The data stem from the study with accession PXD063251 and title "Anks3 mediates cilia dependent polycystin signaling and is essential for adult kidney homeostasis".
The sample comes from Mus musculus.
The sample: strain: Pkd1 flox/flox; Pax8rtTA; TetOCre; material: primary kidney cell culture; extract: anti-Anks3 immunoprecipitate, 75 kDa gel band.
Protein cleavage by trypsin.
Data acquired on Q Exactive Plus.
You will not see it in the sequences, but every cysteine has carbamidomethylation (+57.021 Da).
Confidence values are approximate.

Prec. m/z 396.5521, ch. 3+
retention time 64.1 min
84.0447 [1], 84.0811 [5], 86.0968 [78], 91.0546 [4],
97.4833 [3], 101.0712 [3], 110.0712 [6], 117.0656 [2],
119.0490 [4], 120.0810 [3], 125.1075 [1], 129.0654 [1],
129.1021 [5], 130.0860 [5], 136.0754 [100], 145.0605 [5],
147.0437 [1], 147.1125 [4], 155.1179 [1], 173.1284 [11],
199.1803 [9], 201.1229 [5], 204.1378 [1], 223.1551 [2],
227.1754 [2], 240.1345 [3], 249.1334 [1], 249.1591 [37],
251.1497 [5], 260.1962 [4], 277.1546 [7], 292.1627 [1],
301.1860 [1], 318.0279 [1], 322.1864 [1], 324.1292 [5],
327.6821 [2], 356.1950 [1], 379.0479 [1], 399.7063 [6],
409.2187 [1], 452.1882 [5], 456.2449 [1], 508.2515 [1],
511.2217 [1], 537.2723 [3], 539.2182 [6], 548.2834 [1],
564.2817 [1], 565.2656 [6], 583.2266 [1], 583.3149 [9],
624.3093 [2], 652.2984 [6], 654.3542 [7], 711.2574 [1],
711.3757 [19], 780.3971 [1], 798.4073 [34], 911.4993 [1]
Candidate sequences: {"YLLSGAGEHLK": "99%"}
Modified residues: none; Calculated mass: 1186.6346 Da; Precursor mass error: -0.1 ppm; Cleavages seen: 7 of 10; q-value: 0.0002; Source protein: Myosin-9 (Myh9, Q8VDD5); Organism: Mus musculus; Peptide ends: one end was not made by the enzyme
Assigned peaks:
y_1+: 147.11
y_2+: 260.20
y_5+: 583.31
y_5++: 292.16
y_6+: 654.35
y_6++: 327.68
y_7+: 711.38
y_7++: 356.20
y_8+: 798.41
y_8++: 399.71
y_9+: 911.50
y_9++: 456.24
b_2+: 277.15
y_1-H2O+: 129.10
y_1-NH3+: 130.09
y_8-H2O+: 780.40
a_2+: 249.16
int GA-CO: 101.07
int SG-CO: 117.07
int GA: 129.07
int SG: 145.06
int LS-CO: 173.13
int LL-CO: 199.18
int LS: 201.12
int HL-CO: 223.16
int LL: 227.18
int HL: 251.15
int GEH: 324.13
Imm-E-H2O: 84.04
Imm-K-NH3: 84.08
Imm-L/I: 86.10
Imm-H: 110.07
Imm-Y: 136.08